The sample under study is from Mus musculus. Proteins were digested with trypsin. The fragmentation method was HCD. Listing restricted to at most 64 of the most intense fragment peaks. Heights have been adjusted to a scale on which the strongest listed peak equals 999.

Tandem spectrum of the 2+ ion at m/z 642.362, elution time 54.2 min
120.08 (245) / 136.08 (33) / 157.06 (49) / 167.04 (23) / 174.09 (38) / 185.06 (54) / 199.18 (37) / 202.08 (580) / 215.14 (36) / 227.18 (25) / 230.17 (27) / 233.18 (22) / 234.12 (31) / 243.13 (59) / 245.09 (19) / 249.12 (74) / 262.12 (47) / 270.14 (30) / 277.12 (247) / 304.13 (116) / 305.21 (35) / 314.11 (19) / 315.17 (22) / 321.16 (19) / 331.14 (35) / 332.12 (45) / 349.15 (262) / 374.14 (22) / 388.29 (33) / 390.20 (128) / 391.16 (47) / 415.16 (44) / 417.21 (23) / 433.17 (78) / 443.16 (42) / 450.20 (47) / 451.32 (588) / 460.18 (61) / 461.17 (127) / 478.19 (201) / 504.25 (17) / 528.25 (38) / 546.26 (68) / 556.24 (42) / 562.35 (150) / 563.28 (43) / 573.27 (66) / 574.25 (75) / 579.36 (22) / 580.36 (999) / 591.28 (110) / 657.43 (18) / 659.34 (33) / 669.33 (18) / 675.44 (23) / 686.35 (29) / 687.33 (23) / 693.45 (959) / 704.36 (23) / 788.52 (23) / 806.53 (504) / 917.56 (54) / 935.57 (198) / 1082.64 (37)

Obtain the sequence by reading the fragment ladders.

A neutral mass of 1282.709 Da follows from the precursor at m/z 642.362 with charge 2+.

Starting from water plus a proton (19.018), the y series reads from the C-terminus:
y1 451.32: +432.30 = K(+304.21)
y2 580.36: +129.04 = E
y3 693.45: +113.09 = L/I
y4 806.53: +113.08 = L/I
y5 935.57: +129.04 = E
y6 1082.64: +147.07 = F
The gap from the last y ion to the whole peptide (MH+) is 201.08, which corresponds to tentatively N + S, order unknown

b series read N-terminus first; origin at a proton (1.007):
b2 202.08: +201.07 = tentatively N + S, order unknown
b3 349.15: +147.07 = F
b4 478.19: +129.04 = E
b5 591.28: +113.09 = L/I
b6 704.36: +113.08 = L/I
Step from the last b ion to MH+ less water: 561.35 = tentatively E + K(+304.21), order unknown

These steps get as far as [201.07]FELLEK[TMTpro], leaving the gaps open. Each L may be isoleucine.

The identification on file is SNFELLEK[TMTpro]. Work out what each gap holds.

201.07 Da is SN, whose residues add up to 201.075.
Its calculated mass is 1282.709 Da, and the precursor gives 1282.709.

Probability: 0.99
Fragment matches:
ion	m/z
imm(F)	120.08
a2	174.09
b2-NH3	185.06
int LL-CO	199.18
b2	202.08
int EL-CO	215.14
int LL	227.18
int NF-CO	234.12
int EL	243.13
int FE-CO	249.12
int NF	262.12
int FE	277.12
whole tag	305.21
a3	321.16
b3-H2O	331.14
b3-NH3	332.12
b3	349.15
int FEL	390.20
int NFE	391.16
a4	450.20
y1	451.32
b4-H2O	460.18
b4-NH3	461.17
b4	478.19
int NFEL	504.25
y2-H2O	562.35
a5	563.28
b5-H2O	573.27
b5-NH3	574.25
y2	580.36
b5	591.28
y3-H2O	675.44
b6-H2O	686.35
b6-NH3	687.33
y3	693.45
b6	704.36
y4-H2O	788.52
y4	806.53
y5-H2O	917.56
y5	935.57
y6	1082.64